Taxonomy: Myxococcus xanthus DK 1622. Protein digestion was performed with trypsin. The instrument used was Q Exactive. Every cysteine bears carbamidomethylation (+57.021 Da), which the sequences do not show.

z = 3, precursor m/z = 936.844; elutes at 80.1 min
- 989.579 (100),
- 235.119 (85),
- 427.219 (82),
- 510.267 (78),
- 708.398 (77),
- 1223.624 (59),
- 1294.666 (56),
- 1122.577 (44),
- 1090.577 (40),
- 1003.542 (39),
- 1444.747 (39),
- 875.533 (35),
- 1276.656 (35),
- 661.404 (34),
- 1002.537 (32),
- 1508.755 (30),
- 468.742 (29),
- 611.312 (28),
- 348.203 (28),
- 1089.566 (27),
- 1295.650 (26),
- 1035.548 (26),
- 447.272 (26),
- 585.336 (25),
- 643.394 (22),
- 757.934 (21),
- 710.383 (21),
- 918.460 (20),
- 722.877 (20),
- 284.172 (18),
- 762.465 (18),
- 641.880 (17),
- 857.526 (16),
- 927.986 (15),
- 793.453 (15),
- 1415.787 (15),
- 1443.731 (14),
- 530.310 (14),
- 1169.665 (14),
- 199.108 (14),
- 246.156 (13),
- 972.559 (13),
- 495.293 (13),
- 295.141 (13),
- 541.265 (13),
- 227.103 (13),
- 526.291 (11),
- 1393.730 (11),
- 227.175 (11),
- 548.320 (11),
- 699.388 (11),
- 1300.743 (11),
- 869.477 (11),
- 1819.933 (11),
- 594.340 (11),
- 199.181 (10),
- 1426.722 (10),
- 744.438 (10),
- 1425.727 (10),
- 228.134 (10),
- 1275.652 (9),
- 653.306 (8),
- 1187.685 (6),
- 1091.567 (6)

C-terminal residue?
K (lysine).

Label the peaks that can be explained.
284.172 y2, 510.267 y4, 611.312 y5, 710.383 y6, 468.742 y8²⁺, 1035.548 y9, 1122.577 y10, 1223.624 y11, 1294.666 y12, 1393.730 y13, 1508.755 y14, 1819.933 y17, 235.119 b2, 348.203 b3, 447.272 b4, 548.320 b5, 661.404 b6, 875.533 b8, 989.579 b9, 495.293 b9²⁺, 1187.685 b11, 594.340 b11²⁺, 1415.787 b13, 708.398 b13²⁺, 757.934 b14²⁺, 793.453 b15²⁺, 918.460 y8-H2O, 1276.656 y12-H2O, 530.310 b5-H2O, 643.394 b6-H2O, 744.438 b7-H2O, 857.526 b8-H2O, 972.559 b9-NH3, 1169.665 b11-H2O, 585.336 b11-H2O²⁺, 641.880 b12-H2O²⁺, 699.388 b13-H2O²⁺, 199.108 PT internal, 227.103 PE internal, 228.134 LN internal, 427.219 PTID internal

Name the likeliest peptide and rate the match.
PHIVTLTLNPTIDVATSVPEVTPEHK, 0.99
Another precursor seems to contribute: LLNSPAWSPDGQFIVAR/2 at m/z 935.99, with 227.175 b2, 246.156 y2, 1002.537 y9, 1089.566 y10, 1275.652 y11, 1443.731 y13